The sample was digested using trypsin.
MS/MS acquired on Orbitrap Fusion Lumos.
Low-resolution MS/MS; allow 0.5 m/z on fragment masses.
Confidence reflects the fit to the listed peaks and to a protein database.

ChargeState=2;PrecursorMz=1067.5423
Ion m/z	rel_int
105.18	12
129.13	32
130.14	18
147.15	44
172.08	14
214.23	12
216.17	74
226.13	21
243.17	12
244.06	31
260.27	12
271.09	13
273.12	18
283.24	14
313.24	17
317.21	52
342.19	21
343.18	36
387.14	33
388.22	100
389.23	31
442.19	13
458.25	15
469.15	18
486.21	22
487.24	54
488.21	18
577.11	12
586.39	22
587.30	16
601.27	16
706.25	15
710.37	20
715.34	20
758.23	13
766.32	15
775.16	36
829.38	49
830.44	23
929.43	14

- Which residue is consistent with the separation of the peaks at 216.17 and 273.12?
  For a gap of 56.95, the match is glycine (G), with residue mass 57.02.

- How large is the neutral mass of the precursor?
  The value is 2133.070 Da, the product of (m/z − 1.00728) and 2.

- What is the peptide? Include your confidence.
  SQGNVDNKEYAVNEVVAGIK [0.99]

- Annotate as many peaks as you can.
  129.13 (y1-H2O), 147.15 (y1), 216.17 (b2), 243.17 (y2-NH3), 260.27 (y2), 273.12 (b3), 317.21 (y3), 387.14 (b4), 388.22 (y4), 389.23 (y4 iso1), 458.25 (a5), 469.15 (b5-NH3), 486.21 (b5), 487.24 (y5), 488.21 (y5 iso1), 586.39 (y6), 601.27 (b6), 710.37 (y13^2 or b13^2), 715.34 (b7 or y7), 829.38 (y8), 830.44 (y8 iso1)

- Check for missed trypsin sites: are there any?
  Number missed: 1, directly after K8.

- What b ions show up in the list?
  b2, b3, b4, b5 and b6.

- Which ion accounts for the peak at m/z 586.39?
  What appears at m/z 586.39 is y6, namely the last 6 residues (VVAGIK), charge 1+.